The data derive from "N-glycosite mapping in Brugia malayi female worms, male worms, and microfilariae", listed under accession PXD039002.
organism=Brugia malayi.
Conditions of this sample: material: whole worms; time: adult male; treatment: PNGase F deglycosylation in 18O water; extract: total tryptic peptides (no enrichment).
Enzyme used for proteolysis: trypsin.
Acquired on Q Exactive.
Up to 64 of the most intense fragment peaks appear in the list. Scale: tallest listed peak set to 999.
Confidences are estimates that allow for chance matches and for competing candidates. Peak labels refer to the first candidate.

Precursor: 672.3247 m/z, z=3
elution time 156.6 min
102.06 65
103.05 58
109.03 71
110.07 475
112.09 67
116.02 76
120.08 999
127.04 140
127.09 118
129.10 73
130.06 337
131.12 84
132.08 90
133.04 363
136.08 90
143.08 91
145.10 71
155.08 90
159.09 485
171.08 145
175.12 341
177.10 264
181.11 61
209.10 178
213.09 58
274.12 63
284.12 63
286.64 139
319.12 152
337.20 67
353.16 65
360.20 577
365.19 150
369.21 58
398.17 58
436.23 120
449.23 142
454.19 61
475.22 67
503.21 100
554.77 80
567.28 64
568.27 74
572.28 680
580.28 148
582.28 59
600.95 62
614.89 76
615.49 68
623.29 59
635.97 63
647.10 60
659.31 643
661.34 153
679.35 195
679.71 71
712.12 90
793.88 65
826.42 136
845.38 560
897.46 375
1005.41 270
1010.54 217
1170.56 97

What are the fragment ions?
120.08 imm F, 572.28 y(5), 659.31 y(6), 360.20 y(3), 845.38 y(7), 159.09 imm W, 110.07 imm H, 897.46 b(10), 133.04 imm C(cam), 175.12 y(1), 1005.41 y(8), 1010.54 b(11), 679.35 b(8), 209.10 internal AH, 661.34 b(8)-18, 365.19 b(4), 580.28 b(7), 449.23 b(10)^2, 286.64 y(5)^2, 826.42 b(9), 436.23 b(5), 503.21 y(8)^2, 1170.56 b(12), 129.10 a(2), 475.22 y(4), 112.09 imm R-17, 337.20 a(4), 353.16 internal HAGS, 274.12 internal LC[Carbamidomethyl], 181.11 internal AH-28, 398.17 internal PDGQ, 213.09 internal PD

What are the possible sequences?
GVAHAGSVFALC[Carbamidomethyl]WSPDGQR, 0.99

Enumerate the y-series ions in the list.
y1, y3, y4, y5, y6, y7 and y8.